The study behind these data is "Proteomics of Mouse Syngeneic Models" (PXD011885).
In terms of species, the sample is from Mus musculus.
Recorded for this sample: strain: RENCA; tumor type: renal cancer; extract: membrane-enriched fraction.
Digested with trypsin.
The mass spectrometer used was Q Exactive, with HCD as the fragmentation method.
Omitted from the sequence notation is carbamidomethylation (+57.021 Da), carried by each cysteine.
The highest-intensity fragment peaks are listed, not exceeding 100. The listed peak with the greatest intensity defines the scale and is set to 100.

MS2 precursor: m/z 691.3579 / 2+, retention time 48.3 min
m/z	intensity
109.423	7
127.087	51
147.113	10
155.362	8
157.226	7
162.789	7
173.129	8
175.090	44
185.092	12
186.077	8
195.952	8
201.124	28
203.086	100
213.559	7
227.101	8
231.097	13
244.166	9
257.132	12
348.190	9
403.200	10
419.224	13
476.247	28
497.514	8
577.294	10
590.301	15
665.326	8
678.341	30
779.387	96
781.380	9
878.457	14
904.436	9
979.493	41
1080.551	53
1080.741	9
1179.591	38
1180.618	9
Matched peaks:
| m/z | ion |
|---|---|
| 203.086 | b2 |
| 779.387 | y9 |
| 1080.551 | y12 |
| 175.090 | a2 |
| 979.493 | y11 |
| 678.341 | y8 |
| 476.247 | y6 |
| 201.124 | int(VT) |
| 878.457 | y10 |
| 419.224 | y5 |
| 577.294 | y7 |
| 403.200 | b4 |
| 147.113 | y1 |
| 348.190 | y4 |
| 173.129 | int(VT-CO) |
Proposed sequence: AMVTTVTTTGAGSGK
Posterior probability: 99%
Modifications: none
Calculated mass: 1380.6919 Da
Bond coverage: 11 of 14
Protein match: Volume-regulated anion channel subunit LRRC8E (Lrrc8e, Q66JT1)
Taxon: Mus musculus
Measured neutral mass: 1380.701 Da
Residues whose order the peaks leave open: A1-M2, G12-G14